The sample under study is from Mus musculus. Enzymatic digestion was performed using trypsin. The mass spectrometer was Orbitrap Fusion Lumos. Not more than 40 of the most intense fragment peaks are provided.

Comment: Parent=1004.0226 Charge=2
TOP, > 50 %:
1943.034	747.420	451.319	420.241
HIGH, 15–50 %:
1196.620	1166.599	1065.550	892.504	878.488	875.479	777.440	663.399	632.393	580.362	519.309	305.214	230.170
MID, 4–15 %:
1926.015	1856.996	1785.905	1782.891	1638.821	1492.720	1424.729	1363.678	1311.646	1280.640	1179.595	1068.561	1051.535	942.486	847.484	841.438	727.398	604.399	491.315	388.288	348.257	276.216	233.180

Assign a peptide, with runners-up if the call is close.
[TMTpro]-DVLDQW[Trp->Kynurenin]TNM[Oxidation]EK[TMTpro]
Confidence: high, 90%
Not ruled out: nothing close

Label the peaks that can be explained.
305.21 -> whole tag | 420.24 -> b(1) | 451.32 -> y(1) | 491.32 -> a(2) | 519.31 -> b(2) | 580.36 -> y(2) | 604.40 -> a(3) | 632.39 -> b(3) | 663.40 -> y(3)-CH4SO | 727.40 -> y(3) | 747.42 -> b(4) | 777.44 -> y(4)-CH4SO | 841.44 -> y(4) | 847.48 -> a(5) | 875.48 -> b(5) | 878.49 -> y(5)-CH4SO | 942.49 -> y(5) | 1065.55 -> b(6) | 1068.56 -> y(6)-CH4SO | 1166.60 -> b(7) | 1196.62 -> y(7)-CH4SO | 1280.64 -> b(8) | 1311.65 -> y(8)-CH4SO | 1363.68 -> b(9)-CH4SO | 1424.73 -> y(9)-CH4SO | 1492.72 -> b(10)-CH4SO

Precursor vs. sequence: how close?
Taking 1004.0211 as the calculated m/z, the error equals +1.5 ppm.